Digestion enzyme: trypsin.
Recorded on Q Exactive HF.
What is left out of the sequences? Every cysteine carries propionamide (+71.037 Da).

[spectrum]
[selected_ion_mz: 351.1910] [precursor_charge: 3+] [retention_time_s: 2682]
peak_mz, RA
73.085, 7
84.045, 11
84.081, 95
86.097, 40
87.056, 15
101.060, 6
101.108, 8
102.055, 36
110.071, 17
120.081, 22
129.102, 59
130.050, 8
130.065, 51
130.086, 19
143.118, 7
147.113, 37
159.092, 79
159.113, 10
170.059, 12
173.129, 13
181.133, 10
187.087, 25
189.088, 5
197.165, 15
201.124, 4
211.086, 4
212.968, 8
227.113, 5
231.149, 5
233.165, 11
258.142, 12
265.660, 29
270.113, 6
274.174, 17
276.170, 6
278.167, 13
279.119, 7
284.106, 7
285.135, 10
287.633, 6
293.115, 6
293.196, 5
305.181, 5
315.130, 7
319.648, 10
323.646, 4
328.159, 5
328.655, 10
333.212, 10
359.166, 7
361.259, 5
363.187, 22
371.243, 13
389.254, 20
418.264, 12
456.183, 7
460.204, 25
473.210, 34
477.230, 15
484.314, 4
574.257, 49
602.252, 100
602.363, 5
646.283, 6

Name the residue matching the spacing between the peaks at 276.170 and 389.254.
gap=113.084; residue=leucine or isoleucine (L/I); residue mass=113.084

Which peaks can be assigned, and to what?
* 147.113 = y1 +K
* 363.187 = y3 +SE
* 477.230 = y4 +N
* 276.170 = b2 +KF
* 389.254 = b3 +I
* 129.102 = y1-H2O
* 130.086 = y1-NH3
* 258.142 = y2-H2O
* 460.204 = y4-NH3
* 646.283 = y5-NH3
* 323.646 = y5-NH3^2
* 371.243 = b3-H2O
* 101.108 = a1
* 361.259 = a3
* 84.045 = imm E-H2O
* 84.081 = imm K-NH3
* 86.097 = imm L/I
* 87.056 = imm N
* 102.055 = imm E
* 120.081 = imm F
* 159.092 = imm W

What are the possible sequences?
KFIWNSEK 99%

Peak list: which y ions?
y1, y3 and y4.

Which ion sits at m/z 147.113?
That peak, m/z 147.113, is y1: the last residue (K), charge 1+.